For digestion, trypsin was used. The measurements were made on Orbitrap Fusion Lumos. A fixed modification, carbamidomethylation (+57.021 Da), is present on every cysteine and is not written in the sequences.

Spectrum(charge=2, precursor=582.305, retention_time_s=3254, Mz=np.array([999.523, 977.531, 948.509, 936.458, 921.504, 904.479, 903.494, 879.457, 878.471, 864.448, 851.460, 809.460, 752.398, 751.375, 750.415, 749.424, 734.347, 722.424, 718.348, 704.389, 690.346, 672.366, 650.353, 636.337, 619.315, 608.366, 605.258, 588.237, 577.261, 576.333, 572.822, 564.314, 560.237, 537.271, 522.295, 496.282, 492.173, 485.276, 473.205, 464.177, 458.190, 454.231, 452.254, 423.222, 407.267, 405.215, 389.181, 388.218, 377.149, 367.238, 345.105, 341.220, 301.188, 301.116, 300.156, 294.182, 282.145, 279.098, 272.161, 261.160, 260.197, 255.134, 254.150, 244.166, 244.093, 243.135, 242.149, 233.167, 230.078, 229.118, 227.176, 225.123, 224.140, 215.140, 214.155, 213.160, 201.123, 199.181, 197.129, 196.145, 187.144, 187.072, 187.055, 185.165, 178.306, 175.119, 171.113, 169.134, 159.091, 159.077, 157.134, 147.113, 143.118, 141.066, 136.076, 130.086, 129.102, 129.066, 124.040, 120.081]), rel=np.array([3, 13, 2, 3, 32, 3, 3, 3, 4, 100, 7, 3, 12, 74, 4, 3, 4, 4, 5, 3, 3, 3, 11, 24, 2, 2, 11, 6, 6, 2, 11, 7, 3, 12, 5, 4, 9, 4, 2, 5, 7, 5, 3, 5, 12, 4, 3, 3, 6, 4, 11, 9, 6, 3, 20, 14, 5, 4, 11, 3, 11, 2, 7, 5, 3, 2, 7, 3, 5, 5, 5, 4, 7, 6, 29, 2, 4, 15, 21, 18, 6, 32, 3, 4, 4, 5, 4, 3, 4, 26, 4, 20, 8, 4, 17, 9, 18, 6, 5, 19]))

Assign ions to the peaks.
- 147.113: y1
- 260.197: y2
- 407.267: y3
- 522.295: y4
- 636.337: y5
- 864.448: y7
- 977.531: y8
- 187.072: b2
- 300.156: b3
- 129.102: y1-18
- 130.086: y1-17
- 619.315: y5-17
- 282.145: b3-18
- 159.077: a2
- 272.161: a3
- 199.181: internal-IL-28
- 201.123: internal-LD-28
- 227.176: internal-IL
- 229.118: internal-LD
- 230.078: internal-DN
- 233.167: internal-FL-28
- 261.160: internal-FL
- 345.105: internal-DND
- 377.149: internal-NDF
- 458.190: internal-LDND
- 492.173: internal-DNDF
- 120.081: F immonium

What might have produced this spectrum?
* DAILDNDFLK | firm

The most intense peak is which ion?
m/z 864.448 is y7: the last 7 residues (LDNDFLK), charge 1+.

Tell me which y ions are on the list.
y1, y2, y3, y4, y5, y7 and y8.